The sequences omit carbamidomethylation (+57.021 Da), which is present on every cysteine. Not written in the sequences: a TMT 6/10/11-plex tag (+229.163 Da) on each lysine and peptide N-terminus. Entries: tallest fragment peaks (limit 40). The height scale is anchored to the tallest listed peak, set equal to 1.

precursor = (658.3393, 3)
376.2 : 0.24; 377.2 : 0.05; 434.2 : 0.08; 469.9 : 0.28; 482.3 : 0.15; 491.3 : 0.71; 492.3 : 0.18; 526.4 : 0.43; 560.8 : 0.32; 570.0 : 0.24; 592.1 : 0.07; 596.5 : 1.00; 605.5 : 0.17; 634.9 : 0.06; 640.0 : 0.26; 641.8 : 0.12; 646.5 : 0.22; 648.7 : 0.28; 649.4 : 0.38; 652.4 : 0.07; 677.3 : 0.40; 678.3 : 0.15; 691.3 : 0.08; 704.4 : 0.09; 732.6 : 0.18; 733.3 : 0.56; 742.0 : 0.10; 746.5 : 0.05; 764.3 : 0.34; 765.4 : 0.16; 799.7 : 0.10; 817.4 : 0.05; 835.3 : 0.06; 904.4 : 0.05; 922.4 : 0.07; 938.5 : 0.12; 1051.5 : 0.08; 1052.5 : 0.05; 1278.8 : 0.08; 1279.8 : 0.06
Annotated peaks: 376.2 y1; 491.3 y2; 677.3 y3; 764.3 y4; 835.3 y5; 922.4 y6; 704.4 b5; 434.2 b6 2+; 938.5 b7; 469.9 b7 2+; 1051.5 b8; 526.4 b8 2+; 570.0 b9 2+; 605.5 b10 2+; 648.7 b11 2+; 742.0 b12 2+; 799.7 b13 2+; 746.5 y4-H2O; 817.4 y5-H2O; 904.4 y6-H2O; 560.8 b9-H2O 2+; 596.5 b10-H2O 2+; 640.0 b11-H2O 2+; 652.4 parent-H2O 3+; 377.2 y1 M+1; 492.3 y2 M+1; 678.3 y3 M+1; 765.4 y4 M+1; 1052.5 b8 M+1
Sequence: SSDGQYALSASWDK
How sure: confident
Elemental formula: C81[13C]8H135N19[15N]2O29 | Matched intensity: 76% | Source protein: Guanine nucleotide-binding protein (PAPYR_234, A0ABQ8UVT2) | Residues: 78-91 | Organism: Paratrimastix pyriformis | Observed mass: 1971.996 Da | Termini: one end was not made by the enzyme | Residues whose order the peaks leave open: S1-Q5

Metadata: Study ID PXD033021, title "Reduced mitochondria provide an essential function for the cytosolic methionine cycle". Sample species: Paratrimastix pyriformis. Recorded for this sample: material: cells; tmt channels: differential centrifugation subcellular fractions (LOPIT). Digest: trypsin. Peptides were fragmented with CID and the spectra were recorded on Orbitrap Fusion. The fragment scans are low resolution (about ±0.5 m/z).